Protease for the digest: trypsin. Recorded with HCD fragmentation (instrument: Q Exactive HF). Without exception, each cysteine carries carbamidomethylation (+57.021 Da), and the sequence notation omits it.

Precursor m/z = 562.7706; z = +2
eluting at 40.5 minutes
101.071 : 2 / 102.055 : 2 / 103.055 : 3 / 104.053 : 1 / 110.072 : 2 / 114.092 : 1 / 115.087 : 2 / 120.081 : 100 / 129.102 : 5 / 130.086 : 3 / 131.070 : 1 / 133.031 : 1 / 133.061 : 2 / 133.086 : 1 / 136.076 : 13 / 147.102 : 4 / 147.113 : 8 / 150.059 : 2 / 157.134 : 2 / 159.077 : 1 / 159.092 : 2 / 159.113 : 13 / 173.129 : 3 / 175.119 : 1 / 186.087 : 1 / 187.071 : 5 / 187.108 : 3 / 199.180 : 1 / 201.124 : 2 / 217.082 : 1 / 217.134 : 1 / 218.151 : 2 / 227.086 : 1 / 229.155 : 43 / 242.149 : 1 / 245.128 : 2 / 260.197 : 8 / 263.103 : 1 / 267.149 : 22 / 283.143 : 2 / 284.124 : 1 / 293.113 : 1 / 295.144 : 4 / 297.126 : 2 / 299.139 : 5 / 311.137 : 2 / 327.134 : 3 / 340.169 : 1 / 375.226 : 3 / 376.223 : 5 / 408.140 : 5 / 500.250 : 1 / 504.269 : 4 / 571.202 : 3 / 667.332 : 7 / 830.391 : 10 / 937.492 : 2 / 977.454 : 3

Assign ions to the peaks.
147.113,y_1
260.197,y_2
375.226,y_3
504.269,y_4
667.332,y_5
830.391,y_6
977.454,y_7
295.144,b_2
129.102,y_1-18
130.086,y_1-17
267.149,a_2
283.143,internal FY-28
293.113,internal YE
299.139,internal YY-28
311.137,internal FY
327.134,internal YY
408.140,internal YED
571.202,internal YYED
102.055,immonium E
120.081,immonium F
136.076,immonium Y

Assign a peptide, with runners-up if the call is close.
{"FFYYEDLK": 0.99}

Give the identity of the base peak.
m/z 120.081 is identified as immonium F, representing the immonium ion of phenylalanine.

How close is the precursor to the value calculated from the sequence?
The calculated m/z is 562.7686, so the error is +3.6 ppm.

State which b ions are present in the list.
b2.